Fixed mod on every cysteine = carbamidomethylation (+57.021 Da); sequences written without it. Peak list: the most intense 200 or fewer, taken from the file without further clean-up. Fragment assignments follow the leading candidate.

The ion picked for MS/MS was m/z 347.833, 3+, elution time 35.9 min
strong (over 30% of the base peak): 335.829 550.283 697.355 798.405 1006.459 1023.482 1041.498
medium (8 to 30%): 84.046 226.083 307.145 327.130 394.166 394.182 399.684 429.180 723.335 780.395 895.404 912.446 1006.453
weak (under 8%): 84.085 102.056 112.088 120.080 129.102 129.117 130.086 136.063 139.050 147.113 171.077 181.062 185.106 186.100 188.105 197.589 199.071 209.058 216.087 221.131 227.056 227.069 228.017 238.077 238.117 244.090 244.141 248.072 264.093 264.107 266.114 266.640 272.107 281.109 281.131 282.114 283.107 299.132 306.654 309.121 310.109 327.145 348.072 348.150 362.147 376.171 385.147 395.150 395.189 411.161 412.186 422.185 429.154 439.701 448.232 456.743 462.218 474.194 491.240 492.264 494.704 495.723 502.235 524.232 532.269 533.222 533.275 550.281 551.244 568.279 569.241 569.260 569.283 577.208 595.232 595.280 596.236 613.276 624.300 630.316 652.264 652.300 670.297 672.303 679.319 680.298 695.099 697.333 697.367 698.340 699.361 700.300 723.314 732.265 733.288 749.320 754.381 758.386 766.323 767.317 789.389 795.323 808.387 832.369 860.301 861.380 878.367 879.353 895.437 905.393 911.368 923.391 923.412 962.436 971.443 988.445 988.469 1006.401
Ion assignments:
ion	m/z
y1	147.113
y2	307.145
y3	394.182
y3++	197.589
y4	550.281
y5	697.355
y6	798.405
y6++	399.684
y7	912.446
y7++	456.743
b2	244.090
b7	895.404
y1-H2O	129.102
y1-NH3	130.086
y3-H2O	376.171
y4-H2O	532.269
y4-NH3	533.275
y4-H2O++	266.640
y5-H2O	679.319
y5-NH3	680.298
y6-H2O	780.395
b2-H2O	226.083
b2-NH3	227.069
b3-H2O	327.130
b4-H2O	474.194
b5-H2O	630.316
b7-NH3	878.367
a1	102.056
parent	1041.498
int TFRS	492.264
int FRSC	551.244
immonium E-H2O	84.046
immonium R-NH3	112.088
immonium F	120.080
immonium R	129.117
y3 isotope	395.189
Interpretation: ENTFRSCK (99%)
Modified residues: only the fixed ones | Calculated monoisotopic mass: 1040.4709 Da | Share of listed intensity explained: 40% | Cleavages seen: 7 of 7 | Measured neutral mass: 1040.477 Da

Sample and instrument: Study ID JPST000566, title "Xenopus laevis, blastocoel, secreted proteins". Organism of origin: Xenopus laevis. Proteome analysis of blastocoel fluid from Xenopus laevis embryos to identify secreted proteins, using sensitive nanoLC-MS/MS with miniaturized spray columns. Peptides were generated by digestion with trypsin.